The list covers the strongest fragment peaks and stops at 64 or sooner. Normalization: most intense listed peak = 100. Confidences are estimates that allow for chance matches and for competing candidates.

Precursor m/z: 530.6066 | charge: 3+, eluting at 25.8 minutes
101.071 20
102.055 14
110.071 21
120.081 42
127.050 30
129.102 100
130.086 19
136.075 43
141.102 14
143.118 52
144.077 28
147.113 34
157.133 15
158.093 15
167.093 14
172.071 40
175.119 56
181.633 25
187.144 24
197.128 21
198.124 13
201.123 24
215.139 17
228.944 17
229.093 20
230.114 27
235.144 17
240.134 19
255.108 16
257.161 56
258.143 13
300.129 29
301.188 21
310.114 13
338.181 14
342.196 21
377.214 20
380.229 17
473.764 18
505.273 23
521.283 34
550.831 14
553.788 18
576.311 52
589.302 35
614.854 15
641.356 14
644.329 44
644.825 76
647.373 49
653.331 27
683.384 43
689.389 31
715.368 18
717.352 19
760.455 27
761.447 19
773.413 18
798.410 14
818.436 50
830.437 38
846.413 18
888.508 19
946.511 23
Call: [Carbamidomethyl]-NIQAC[Carbamidomethyl]KELAQTTR
Confidence in the match: 90%
Modifications: carbamidomethylation on the N-terminus and carbamidomethylation on C5
Chemical formula: C64H112N22O23S
Explained intensity: 35%
Backbone bonds with an ion: 11 of 12
Precursor neutral mass: 1588.798 Da
Order not fixed by the main ion series: none
Labelled peaks:
immonium Q	101.071
immonium E	102.055
a1	144.077
y1-NH3	158.093
b1	172.071
y1	175.119
a2	257.161
y3	377.214
y8^2	473.764
y4	505.273
y9^2	553.788
y5	576.311
y10^2	589.302
y11-H2O^2	644.329
y11-NH3^2	644.825
y11^2	653.331
y6	689.389
y7	818.436

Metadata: The sample comes from Mus musculus. Recorded for this sample: material: keratinocytes; genotype: Cre-inducible TurboID-MAP3K1 transgenic. Proteins were digested with trypsin. The spectra come from Orbitrap Eclipse, and fragmentation was by HCD.